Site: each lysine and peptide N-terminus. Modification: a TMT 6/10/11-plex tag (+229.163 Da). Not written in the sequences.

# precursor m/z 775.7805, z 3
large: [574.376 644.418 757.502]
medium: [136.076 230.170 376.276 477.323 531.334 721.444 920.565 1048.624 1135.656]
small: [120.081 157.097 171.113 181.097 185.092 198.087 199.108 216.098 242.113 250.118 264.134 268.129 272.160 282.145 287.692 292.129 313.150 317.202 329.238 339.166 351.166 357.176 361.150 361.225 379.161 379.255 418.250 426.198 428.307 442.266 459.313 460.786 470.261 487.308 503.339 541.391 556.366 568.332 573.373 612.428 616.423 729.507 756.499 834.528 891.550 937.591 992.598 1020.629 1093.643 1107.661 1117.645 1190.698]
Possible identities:
- STLLLYQSPTTGLFPTK - 99%
Elemental formula: C103[13C]8H179N21[15N]2O30 | Precursor mass error: -8.6 ppm | Matched intensity: 89% | Bond coverage: 16 of 16 | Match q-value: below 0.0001 | Source protein: Phosphorylase b kinase regulatory subunit (PHKB, F7CHY6) | Residues: 67-83 | Precursor neutral mass: 2324.320 Da
Explained peaks:
120.081  imm F
136.076  imm Y
157.097  int(SP-28)
171.113  int(GL)
181.097  int(PT-18)
185.092  int(SP)
198.087  int(QS-18)
199.108  int(PT)
216.098  int(QS)
230.170  whole tag
264.134  int(YQ-28)
272.160  int(TGL)
287.692  y3^2
292.129  int(YQ)
313.150  int(QSP)
317.202  b1
357.176  int(PTTG)
361.150  int(YQS-18)
361.225  y4^2
376.276  y1
379.161  int(YQS)
418.250  b2
459.313  y2-18
470.261  int(PTTGL)
477.323  y2
503.339  a3
531.334  b3
556.366  y3-18
574.376  y3
616.423  a4
644.418  b4
721.444  y4
729.507  a5
757.502  b5
834.528  y5
891.550  y6
920.565  b6
992.598  y7
1020.629  a7
1048.624  b7
1093.643  y8
1107.661  a8
1117.645  b8-18
1135.656  b8
1190.698  y9

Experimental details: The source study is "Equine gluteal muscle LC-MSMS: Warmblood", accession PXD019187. Organism: Equus caballus. Experimental condition: strain: Warmblood; material: gluteus medius muscle; mixed groups: myofibrillar myopathy and control horses in one TMT10 set; extract: RIPA buffer protein extract, tryptic peptides. Protein digestion was performed with trypsin. Acquisition was done on Q Exactive HF.